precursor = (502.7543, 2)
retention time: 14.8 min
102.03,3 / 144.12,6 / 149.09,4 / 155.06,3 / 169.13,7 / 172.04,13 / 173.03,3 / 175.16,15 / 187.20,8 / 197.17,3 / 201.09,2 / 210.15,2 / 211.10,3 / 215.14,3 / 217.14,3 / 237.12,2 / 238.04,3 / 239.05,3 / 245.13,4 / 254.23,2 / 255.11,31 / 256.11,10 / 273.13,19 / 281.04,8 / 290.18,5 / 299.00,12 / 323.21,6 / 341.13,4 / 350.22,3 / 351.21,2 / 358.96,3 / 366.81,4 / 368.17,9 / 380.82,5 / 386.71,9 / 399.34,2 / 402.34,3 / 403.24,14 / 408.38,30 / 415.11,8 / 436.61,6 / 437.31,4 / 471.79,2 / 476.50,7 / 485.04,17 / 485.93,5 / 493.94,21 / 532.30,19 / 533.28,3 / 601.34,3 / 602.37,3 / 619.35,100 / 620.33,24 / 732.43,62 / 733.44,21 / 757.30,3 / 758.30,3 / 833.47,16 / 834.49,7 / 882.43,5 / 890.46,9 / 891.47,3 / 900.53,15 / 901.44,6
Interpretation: NGTISEIDR
Match confidence: 0.99
Modifications: none | Calculated mass: 1003.4934 Da | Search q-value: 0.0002 | Protein: Outer membrane protein-like protein (Ccel_3396, B8I1P9) | Position in protein: 193-201 | Protein's organism: Ruminiclostridium cellulolyticum | Measured neutral mass: 1003.494 Da | Residues the ladder does not order: none
Annotated peaks: 175.16 y1 | 290.18 y2 | 403.24 y3 | 532.30 y4 | 619.35 y5 | 732.43 y6 | 366.81 y6^2+ | 833.47 y7 | 890.46 y8 | 172.04 b2 | 273.13 b3 | 601.34 y5-H2O | 408.38 y7-H2O^2+ | 155.06 b2-NH3 | 255.11 b3-H2O | 368.17 b4-H2O | 144.12 a2 | 245.13 a3 | 493.94 prec-H2O^2+ | 533.28 y4 M+1 | 620.33 y5 M+1 | 733.44 y6 M+1 | 834.49 y7 M+1 | 891.47 y8 M+1

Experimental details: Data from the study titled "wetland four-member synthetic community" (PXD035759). The sample: organism: Ruminiclostridium cellulolyticum + Desulfovibrio vulgaris + Methanospirillum hungatei + Methanosaeta concilii; strain: H10 + Hildenborough + JF-1 + GP6; material: cells (quad-culture cell pellet); medium: modified VM medium with 10 g/L cellulose. The protease used was trypsin. Spectra were recorded on LTQ Orbitrap Elite using HCD fragmentation. Fragment masses are of low resolution, good to about 0.5 m/z.